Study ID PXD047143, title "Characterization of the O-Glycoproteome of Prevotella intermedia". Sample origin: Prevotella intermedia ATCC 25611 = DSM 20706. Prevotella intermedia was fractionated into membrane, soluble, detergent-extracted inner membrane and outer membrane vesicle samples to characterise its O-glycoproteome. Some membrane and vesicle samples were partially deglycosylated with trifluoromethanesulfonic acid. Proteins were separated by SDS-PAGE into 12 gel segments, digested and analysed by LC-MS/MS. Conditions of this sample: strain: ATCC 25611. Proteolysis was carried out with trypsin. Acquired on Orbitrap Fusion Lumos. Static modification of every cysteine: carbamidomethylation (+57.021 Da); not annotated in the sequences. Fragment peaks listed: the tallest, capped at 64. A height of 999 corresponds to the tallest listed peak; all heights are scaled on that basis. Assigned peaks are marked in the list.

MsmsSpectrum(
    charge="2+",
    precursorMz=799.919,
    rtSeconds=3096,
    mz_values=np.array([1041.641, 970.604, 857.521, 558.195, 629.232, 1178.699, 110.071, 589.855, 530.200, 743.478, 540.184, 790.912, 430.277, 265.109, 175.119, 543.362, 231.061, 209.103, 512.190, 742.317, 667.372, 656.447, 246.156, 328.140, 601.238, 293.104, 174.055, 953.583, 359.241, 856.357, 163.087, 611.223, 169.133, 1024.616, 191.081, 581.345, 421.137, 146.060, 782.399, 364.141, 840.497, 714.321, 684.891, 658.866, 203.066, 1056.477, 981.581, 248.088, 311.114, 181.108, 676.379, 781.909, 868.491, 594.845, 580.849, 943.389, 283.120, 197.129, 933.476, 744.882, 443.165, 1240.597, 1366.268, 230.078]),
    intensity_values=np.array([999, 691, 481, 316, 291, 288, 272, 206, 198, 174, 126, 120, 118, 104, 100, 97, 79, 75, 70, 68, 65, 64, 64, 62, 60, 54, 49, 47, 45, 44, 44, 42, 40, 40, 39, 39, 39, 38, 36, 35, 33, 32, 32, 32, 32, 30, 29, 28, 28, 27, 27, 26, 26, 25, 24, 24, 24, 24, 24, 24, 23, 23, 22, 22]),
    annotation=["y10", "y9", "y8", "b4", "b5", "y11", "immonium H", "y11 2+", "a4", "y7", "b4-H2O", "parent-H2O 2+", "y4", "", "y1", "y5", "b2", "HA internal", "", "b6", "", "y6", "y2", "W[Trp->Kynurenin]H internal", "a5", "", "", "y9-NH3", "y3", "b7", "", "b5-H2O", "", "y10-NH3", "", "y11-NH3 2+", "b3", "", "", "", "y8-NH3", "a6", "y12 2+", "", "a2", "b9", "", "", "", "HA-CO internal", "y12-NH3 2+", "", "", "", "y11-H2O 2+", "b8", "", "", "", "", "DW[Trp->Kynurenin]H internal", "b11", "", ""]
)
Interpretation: DDW[Trp->Kynurenin]HALNSLIALAR (0.90)
Modified residues: oxidation to kynurenine on W3; Calculated monoisotopic mass: 1597.8213 Da; Cleavages seen: 12 of 13; Neutral mass: 1597.823 Da